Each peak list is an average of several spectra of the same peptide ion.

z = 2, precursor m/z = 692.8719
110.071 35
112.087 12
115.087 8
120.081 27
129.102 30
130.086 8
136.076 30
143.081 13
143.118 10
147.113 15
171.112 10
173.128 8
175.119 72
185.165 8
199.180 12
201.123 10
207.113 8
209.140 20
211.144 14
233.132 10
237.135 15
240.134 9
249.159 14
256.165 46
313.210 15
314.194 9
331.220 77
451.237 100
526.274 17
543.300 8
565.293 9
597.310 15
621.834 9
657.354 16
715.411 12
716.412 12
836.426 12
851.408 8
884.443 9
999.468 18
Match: AALIDC(pam)LAPDRR [0.99]
Calculated mass: 1383.7293 Da | Bonds covered: 7 of 11 | Protein: Outer membrane protein A (ompA, P0A910) | Protein's organism: Escherichia coli | Order not shown by the fragments: I4-D5, C6-A8, P9-D10
Ion assignments: Imm-R-17 (112.087), a2 (115.087), b2 (143.081), y1 (175.119), b3 (256.165), y2-18 (313.210), y2-17 (314.194), y2 (331.220), y7(2+) (451.237), y4-17 (526.274), y4 (543.300), y9(2+) (565.293), y5-17 (597.310), y10(2+) (621.834), y11(2+) (657.354), y7-17 (884.443), y8-17 (999.468)

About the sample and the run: Organism of origin: Escherichia coli. MS/MS fragmentation: HCD.